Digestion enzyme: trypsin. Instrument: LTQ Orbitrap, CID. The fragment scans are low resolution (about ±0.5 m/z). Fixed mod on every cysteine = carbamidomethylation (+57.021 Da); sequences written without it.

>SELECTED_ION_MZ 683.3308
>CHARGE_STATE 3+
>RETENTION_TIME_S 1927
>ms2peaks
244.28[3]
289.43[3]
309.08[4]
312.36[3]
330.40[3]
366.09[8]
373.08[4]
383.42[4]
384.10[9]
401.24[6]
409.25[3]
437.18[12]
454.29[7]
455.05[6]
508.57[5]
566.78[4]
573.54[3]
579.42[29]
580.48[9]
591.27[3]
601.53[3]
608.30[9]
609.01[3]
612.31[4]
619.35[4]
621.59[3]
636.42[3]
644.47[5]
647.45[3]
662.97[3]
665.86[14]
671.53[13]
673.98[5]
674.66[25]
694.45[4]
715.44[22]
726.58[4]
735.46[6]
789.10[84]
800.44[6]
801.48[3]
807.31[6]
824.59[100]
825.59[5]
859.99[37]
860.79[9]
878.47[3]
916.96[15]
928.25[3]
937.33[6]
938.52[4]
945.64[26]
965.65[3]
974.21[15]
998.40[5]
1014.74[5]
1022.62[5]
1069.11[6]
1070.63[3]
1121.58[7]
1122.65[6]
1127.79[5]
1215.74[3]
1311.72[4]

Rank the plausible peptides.
TGGNAAFVDAEHALDPTYAK
Estimated confidence: near certain, 99%

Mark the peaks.
384.10 = b5-NH3, 401.24 = b5, 454.29 = b6-H2O, 579.42 = y5, 580.48 = y5 iso1, 608.30 = y11^2, 619.35 = b7, 621.59 = b13^2, 665.86 = y12^2, 694.45 = y6, 715.44 = y13^2, 735.46 = b15^2, 789.10 = y14^2, 824.59 = y15^2, 859.99 = y16^2, 878.47 = y8, 916.96 = y17^2, 945.64 = y18^2, 974.21 = y19^2, 1215.74 = y11

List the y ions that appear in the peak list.
y5, y6, y8, y11, y12, y13, y14, y15, y16, y17, y18 and y19.

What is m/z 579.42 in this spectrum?
m/z 579.42 is y5: the last 5 residues (PTYAK), charge 1+.

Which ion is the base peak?
The ion at m/z 824.59 is y15^2, corresponding to the last 15 residues (AFVDAEHALDPTYAK), charge 2+.